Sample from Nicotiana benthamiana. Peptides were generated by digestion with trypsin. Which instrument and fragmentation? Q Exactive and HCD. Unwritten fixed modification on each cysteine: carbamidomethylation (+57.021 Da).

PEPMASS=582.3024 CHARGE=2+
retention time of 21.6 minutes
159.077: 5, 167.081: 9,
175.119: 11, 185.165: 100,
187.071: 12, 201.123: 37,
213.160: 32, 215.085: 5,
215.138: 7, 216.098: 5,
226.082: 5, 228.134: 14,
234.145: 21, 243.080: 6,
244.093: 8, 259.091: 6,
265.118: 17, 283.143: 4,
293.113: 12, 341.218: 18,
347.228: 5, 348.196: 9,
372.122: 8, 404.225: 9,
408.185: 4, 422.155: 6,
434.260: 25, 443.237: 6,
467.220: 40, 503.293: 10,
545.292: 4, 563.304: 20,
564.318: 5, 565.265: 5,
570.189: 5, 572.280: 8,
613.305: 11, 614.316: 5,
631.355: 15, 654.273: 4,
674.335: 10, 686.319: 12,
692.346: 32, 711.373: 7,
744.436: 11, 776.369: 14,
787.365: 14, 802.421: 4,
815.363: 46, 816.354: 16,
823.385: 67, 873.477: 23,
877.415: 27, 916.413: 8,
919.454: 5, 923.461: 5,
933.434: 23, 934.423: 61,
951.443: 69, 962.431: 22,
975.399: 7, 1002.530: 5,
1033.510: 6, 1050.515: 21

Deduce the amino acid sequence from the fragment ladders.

Precursor m/z 582.3024 at 2+ works out to 1162.590 Da neutral mass.

y series, read from the C-terminus, beginning at water plus a proton (19.018):
y2 234.145: +215.127 = a gap (could be K + S, in either order)
y3 347.228: +113.083 = L/I
y4 434.260: +87.032 = S
y5 563.304: +129.044 = E
y6 692.346: +129.042 = E
y7 823.385: +131.039 = M
y8 951.443: +128.058 = Q
y9 1050.515: +99.072 = V
Beyond the last y ion, up to the whole peptide (MH+): 113.08 = L/I

Here is the b series, read from the N-terminus and starting from a proton (1.007):
b2 213.160: +212.153 = a gap (could be L/I + V, in either order)
b3 341.218: +128.058 = Q

Together the steps give LVQMEESL[215.127 Da], with each open stretch written as its mass. L is written for L/I.

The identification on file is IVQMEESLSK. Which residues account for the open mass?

215.127: SK, 215.127 by calculation
Whole peptide: calculated 1162.590 Da, measured 1162.590.

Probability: 99%
Fragment ions:
a2: 185.165
int. SL: 201.123
b2: 213.160
int. VQ: 228.134
y2: 234.145
int. EE: 259.091
b3: 341.218
y3: 347.228
y4: 434.260
y8-H2O 2+: 467.220
y5-H2O: 545.292
y5: 563.304
y6-H2O: 674.335
y6: 692.346
y7: 823.385
y8-H2O: 933.434
y8-NH3: 934.423
y8: 951.443
y9: 1050.515
Probably mixed in: YEELQVTAGR [z=2] - y1 175.119, b2 293.113, y4 404.225, b3 422.155, y5 503.293, y6 631.355, y7 744.436, y8 873.477